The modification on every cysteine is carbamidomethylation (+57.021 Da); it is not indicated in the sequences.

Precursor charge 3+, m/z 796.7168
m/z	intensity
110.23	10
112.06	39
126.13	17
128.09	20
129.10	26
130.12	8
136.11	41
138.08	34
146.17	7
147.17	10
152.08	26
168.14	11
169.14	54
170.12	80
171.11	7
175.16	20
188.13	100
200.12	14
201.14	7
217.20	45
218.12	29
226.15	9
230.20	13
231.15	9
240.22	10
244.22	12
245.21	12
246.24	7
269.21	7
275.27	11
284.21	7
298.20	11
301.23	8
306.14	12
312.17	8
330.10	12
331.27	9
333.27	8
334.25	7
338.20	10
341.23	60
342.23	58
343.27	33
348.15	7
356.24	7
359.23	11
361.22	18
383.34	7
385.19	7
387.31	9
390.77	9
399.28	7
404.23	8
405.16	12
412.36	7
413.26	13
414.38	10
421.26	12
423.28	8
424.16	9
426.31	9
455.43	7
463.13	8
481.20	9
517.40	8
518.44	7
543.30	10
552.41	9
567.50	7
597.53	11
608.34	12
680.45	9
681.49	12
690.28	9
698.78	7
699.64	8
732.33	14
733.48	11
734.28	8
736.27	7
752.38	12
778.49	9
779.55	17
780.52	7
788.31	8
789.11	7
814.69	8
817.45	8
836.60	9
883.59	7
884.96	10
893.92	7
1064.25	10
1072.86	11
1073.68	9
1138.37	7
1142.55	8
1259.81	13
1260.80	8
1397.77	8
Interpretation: IMNDENFQHGGTNIHYLEKK
Probability correct: 99%
Competing matches: nothing close
Molecular formula: C104H158N30O33S
Error: -1.8 ppm
Protein match: Biotin carboxylase (accC, Q8X9B6)
Residues: 424-443
Organism: Escherichia coli
Neutral mass: 2387.129 Da
Residues whose order the peaks leave open: D4-N6, F7-Q8, G10-I14
Ion assignments: 110.23: imm(H) | 129.10: y1-18 | 136.11: imm(Y) | 138.08: y2(2+) | 147.17: y1 | 217.20: a2 | 275.27: y2 | 359.23: b3 | 387.31: y3-17 | 404.23: y3 | 517.40: y4 | 680.45: y5 | 698.78: y12(2+) | 817.45: y6 | 836.60: y14(2+) | 1072.86: y18(2+) | 1138.37: y19(2+) | 1259.81: y11 | 1260.80: y11 iso1

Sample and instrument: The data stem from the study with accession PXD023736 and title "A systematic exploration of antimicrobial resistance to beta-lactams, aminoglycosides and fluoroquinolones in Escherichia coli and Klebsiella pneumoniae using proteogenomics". The biological source of the sample is Escherichia coli. Sample details: material: cell pellet; medium: Mueller-Hinton II broth; time: overnight culture. The enzyme used for digestion was trypsin. Acquisition: HCD on Orbitrap Fusion Lumos. Fragment m/z values are accurate only to about 0.5.